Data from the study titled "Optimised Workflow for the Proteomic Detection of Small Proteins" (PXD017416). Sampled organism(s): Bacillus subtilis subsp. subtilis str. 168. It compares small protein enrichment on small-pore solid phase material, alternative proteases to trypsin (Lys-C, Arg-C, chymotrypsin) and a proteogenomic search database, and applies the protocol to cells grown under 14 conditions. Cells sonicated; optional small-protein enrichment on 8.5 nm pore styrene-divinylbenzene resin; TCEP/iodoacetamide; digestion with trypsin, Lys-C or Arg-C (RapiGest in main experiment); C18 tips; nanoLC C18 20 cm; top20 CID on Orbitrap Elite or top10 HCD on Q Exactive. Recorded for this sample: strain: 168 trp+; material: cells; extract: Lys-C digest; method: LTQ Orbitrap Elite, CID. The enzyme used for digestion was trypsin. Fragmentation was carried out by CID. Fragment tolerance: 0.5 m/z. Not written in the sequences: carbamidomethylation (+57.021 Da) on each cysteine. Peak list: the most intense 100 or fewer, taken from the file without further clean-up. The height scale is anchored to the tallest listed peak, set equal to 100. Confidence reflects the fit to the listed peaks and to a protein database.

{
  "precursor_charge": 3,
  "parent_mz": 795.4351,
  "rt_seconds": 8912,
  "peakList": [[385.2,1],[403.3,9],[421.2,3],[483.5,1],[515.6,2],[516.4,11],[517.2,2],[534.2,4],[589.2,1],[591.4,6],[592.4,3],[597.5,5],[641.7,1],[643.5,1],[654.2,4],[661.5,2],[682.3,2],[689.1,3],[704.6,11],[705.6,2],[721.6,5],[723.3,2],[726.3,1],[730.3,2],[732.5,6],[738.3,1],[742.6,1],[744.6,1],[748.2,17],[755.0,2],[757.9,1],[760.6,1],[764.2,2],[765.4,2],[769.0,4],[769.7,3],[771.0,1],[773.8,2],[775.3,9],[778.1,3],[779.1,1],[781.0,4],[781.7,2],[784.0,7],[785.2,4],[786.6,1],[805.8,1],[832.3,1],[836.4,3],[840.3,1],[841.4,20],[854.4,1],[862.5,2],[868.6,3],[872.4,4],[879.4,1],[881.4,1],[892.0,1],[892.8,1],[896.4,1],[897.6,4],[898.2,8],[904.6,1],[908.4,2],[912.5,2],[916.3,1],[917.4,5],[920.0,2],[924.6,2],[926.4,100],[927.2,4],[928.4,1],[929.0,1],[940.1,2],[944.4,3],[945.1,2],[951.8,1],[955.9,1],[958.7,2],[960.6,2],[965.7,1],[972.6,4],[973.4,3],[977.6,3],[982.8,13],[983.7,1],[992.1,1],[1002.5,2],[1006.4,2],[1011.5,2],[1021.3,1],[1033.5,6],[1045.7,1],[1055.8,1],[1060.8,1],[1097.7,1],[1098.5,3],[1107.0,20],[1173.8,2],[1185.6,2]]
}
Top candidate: [Carbamyl]-EFTIGLSVSTLNNPFFVSLKK (0.85)
Modifications: carbamylation on the N-terminus; Molecular formula: C111H174N26O32; Calculated monoisotopic mass: 2383.2787 Da; Precursor mass error: +2.0 ppm; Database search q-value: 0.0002; Protein match: Ribose import binding protein RbsB (rbsB, P36949); Observed mass: 2383.283 Da
Fragment matches:
- 403.3: b_3-H2O
- 421.2: b_3
- 516.4: b_4-H2O
- 517.2: b_4-H2O isotope
- 534.2: b_4
- 591.4: b_5
- 592.4: b_5 isotope
- 597.5: y_10²⁺
- 704.6: y_12²⁺ or b_6
- 721.6: y_6
- 748.2: y_13²⁺
- 841.4: y_15²⁺
- 868.6: y_7
- 926.4: y_17²⁺
- 977.6: b_9
- 982.8: y_18²⁺
- 1107.0: y_20²⁺